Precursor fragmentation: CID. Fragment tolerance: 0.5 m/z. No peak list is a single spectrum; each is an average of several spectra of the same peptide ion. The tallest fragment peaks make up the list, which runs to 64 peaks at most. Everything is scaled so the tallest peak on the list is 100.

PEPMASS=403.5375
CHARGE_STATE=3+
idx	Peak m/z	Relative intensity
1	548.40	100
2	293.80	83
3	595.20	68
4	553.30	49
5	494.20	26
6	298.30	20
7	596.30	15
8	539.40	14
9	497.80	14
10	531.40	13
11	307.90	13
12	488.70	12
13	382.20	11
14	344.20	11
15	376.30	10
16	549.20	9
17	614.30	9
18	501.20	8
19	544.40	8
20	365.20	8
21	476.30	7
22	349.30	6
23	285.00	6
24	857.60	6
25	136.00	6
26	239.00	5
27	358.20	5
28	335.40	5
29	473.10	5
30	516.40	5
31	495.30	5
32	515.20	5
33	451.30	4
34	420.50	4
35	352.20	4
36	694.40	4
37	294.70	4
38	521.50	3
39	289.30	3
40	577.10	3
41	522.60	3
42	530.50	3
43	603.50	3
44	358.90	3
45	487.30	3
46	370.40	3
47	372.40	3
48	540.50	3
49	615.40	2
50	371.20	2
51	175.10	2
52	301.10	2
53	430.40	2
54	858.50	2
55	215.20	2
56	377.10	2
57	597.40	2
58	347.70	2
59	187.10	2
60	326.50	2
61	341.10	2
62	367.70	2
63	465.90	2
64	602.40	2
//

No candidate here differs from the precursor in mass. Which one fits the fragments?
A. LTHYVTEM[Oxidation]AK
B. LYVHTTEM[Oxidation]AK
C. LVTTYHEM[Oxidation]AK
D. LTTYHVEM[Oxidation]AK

Selected: A, LTHYVTEM[Oxidation]AK. How many b and y ions does each candidate match? 16 for A, 10 for B, 5 for C and 7 for D.

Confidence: firm
Ion assignments: imm. Y = 136.00; a2 = 187.10; b2 = 215.20; y5^2 = 298.30; b5^2 = 307.90; y6^2 = 347.70; b3 = 352.20; b6^2 = 358.20; y3 = 365.20; y8-H2O^2 = 488.70; y4 = 494.20; y4 iso1 = 495.30; y8^2 = 497.80; b4 = 515.20; y9-H2O^2 = 539.40; y9^2 = 548.40; y5 = 595.20; b5 = 614.30; b5 iso1 = 615.40; y6 = 694.40